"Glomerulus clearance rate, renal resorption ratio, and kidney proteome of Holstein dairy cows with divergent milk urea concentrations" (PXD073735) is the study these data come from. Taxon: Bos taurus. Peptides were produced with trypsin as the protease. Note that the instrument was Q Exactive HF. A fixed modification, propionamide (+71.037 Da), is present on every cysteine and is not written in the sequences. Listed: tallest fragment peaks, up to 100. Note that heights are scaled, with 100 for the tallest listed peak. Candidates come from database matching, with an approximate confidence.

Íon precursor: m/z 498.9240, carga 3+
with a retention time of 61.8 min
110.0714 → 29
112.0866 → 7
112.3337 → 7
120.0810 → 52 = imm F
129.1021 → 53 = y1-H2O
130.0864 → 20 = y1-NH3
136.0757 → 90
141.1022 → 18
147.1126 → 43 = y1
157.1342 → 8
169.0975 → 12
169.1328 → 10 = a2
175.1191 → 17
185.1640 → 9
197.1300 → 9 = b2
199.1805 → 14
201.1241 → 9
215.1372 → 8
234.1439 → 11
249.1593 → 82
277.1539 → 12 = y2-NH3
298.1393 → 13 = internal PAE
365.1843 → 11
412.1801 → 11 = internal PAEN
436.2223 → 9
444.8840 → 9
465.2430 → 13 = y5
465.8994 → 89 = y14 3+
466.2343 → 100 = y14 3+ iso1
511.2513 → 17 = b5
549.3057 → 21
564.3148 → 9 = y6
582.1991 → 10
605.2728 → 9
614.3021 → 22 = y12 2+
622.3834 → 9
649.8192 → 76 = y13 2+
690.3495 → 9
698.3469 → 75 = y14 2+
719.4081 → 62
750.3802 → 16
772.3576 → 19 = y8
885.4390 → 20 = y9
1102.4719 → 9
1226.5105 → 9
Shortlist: {"VPAENVLGEVGGGFK + a sodium ion in place of a proton (+21.982 Da) (site open)": "strong, 90%"}
Taxon: Bos taurus; Observed mass: 1493.750 Da